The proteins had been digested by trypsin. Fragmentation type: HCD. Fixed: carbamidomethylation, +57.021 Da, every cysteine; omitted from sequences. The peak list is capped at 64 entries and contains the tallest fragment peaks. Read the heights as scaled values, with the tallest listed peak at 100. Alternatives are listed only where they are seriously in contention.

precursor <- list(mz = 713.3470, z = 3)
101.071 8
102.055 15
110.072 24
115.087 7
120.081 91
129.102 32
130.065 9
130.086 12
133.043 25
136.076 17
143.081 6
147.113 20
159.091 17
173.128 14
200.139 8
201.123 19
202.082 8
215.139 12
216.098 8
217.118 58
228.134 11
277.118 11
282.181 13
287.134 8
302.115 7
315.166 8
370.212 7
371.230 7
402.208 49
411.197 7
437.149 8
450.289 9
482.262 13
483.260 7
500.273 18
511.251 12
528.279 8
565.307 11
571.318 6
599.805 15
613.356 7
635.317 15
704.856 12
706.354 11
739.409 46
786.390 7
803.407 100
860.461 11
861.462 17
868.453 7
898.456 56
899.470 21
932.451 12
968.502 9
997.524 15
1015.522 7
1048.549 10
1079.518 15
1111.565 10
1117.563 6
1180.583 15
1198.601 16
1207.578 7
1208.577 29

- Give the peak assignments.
  y(1) at 147.113, y(5) at 635.317, y(6) at 706.354, y(7) at 803.407, y(7) 2+ at 402.208, y(8) at 932.451, y(9) at 1079.518, b(2) at 201.123, b(4) at 371.230, b(5) at 500.273, b(6) at 613.356, y(1)-H2O at 129.102, y(1)-NH3 at 130.086, y(5)-CH4SO at 571.318, y(7)-CH4SO at 739.409, y(8)-CH4SO at 868.453, y(9)-CH4SO at 1015.522, b(3)-H2O at 282.181, b(5)-H2O at 482.262, a(2) at 173.128, int(IT) at 215.139, int(TN) at 216.098, int(FE) at 277.118, int(TNA) at 287.134, int(PANQ) at 411.197, int(CFE) at 437.149, imm(Q) at 101.071, imm(E) at 102.055, imm(F) at 120.081, imm(C(cam)) at 133.043

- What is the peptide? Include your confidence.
    LSVAEITNACFEPANQM[+15.9949]VK (prob. 99%)

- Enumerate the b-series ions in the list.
  b2, b4, b5 and b6.

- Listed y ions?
  y1, y5, y6, y7, y8 and y9.

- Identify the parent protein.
  Tubulin alpha-1A chain (TUBA1A, Q71U36), residues 286 to 304 (other genes whose proteins hold it: 4).